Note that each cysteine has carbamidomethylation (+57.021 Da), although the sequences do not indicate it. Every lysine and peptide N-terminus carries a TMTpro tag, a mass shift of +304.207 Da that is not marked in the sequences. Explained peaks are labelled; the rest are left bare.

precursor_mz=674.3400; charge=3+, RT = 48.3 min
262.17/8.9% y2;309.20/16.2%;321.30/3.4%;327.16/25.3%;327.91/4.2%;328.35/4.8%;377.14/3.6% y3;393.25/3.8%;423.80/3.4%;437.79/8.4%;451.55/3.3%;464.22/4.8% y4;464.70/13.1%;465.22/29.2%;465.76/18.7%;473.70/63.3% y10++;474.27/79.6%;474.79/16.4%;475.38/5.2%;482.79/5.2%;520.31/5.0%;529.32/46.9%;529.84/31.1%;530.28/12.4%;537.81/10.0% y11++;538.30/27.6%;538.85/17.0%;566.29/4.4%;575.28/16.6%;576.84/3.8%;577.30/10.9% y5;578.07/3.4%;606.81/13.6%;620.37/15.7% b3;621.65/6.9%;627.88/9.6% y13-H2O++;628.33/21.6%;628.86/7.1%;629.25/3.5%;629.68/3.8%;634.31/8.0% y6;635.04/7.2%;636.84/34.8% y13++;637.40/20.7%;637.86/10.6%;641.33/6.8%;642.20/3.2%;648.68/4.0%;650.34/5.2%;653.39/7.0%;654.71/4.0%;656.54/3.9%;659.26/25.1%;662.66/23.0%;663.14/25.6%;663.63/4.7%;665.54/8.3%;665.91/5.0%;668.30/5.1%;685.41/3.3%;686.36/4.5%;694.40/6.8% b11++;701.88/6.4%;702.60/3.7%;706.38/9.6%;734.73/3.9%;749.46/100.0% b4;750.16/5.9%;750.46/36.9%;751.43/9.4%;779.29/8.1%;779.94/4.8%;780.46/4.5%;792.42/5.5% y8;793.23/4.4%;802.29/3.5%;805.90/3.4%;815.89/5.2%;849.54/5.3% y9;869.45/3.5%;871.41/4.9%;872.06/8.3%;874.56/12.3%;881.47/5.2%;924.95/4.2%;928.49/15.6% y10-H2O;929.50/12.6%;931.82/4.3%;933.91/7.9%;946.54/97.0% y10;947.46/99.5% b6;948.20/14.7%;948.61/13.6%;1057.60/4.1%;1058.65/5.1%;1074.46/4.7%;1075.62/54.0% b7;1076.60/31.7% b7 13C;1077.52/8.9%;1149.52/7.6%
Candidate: SVEEPTQPGGTGLSDSR [firm, 99%]
Molecular formula: C77[13C]7H138N22[15N]2O33 | Error: -2.6 ppm | From protein: Kinesin light chain 2 (KLC2, Q9H0B6) | Location: 589-605 | Protein's organism: Homo sapiens | Measured neutral mass: 2019.998 Da

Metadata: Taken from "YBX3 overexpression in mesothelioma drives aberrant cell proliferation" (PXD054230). The specimen is from Homo sapiens. Conditions of this sample: material: cultured cells; mixed conditions: mesothelioma patient-derived cell lines 7T, 8T, 13T and healthy primary control cells. Cleaved with trypsin. The mass spectrometer used was Orbitrap Fusion Lumos, with CID as the fragmentation method. Expect fragment mass errors of up to 0.5 m/z.